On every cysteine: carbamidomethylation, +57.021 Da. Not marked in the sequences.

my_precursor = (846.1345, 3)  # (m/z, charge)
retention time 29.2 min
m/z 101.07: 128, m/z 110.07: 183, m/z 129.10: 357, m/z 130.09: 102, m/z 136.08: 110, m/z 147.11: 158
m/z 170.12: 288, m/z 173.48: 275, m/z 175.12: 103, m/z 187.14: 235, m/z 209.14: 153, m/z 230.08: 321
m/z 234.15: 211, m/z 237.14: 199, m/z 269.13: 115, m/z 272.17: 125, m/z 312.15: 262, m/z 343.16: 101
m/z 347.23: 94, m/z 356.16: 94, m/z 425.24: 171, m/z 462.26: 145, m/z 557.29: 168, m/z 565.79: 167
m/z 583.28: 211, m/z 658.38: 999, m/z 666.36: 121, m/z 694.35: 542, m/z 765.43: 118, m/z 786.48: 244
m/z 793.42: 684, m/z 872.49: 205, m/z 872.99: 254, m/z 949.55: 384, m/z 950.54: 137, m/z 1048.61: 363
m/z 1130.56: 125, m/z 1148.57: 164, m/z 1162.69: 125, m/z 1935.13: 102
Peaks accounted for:
* 147.11 = y1 +K
* 234.15 = y2 +S
* 347.23 = y3 +L
* 462.26 = y4 +D
* 658.38 = y6 +PV
* 786.48 = y7 +K
* 949.55 = y8 +Y
* 1048.61 = y9 +V
* 872.49 = y17++
* 230.08 = b2 +DN
* 343.16 = b3 +I
* 557.29 = b4 +K[hydroxyisobutyryl]
* 694.35 = b5 +H
* 793.42 = b6 +V
* 1148.57 = b11
* 129.10 = y1-H2O
* 130.09 = y1-NH3
* 1130.56 = b11-H2O
* 565.79 = b11-H2O++
* 666.36 = a5
* 765.43 = a6
* 209.14 = internal HV-CO
* 237.14 = internal HV
* 269.13 = internal PGGG
* 312.15 = internal PVD
* 356.16 = internal PGGGS
* 425.24 = internal PVDL
* 101.07 = immonium Q
* 110.07 = immonium H
* 136.08 = immonium Y
* 872.99 = y17++ isotope
First choice: DNIK[hydroxyisobutyryl]HVPGGGSVQIVYKPVDLSK
Estimated confidence: 90%
Also possible: -
Mods: hydroxyisobutyrylation on K4; Precursor error: +4.7 ppm; Explained intensity: 82%; Organism: Mus musculus; Precursor neutral mass: 2535.382 Da; Order not fixed by the main ion series: D1-N2, P7-S11, V12-I14, P18-V19

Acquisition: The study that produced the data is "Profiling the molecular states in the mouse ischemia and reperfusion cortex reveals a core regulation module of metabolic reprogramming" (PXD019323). This one is from Mus musculus. Brain tissue lysed in 8 M urea, reduced, alkylated, trypsin digested; lactylpeptides enriched with pan anti-lactyllysine antibody beads; nanoLC (EASY-nLC 1000, 15 cm C18) on Q Exactive Plus, DDA top 12. Protein cleavage by trypsin. The peptide ions were fragmented by HCD; the mass spectrometer was Q Exactive Plus.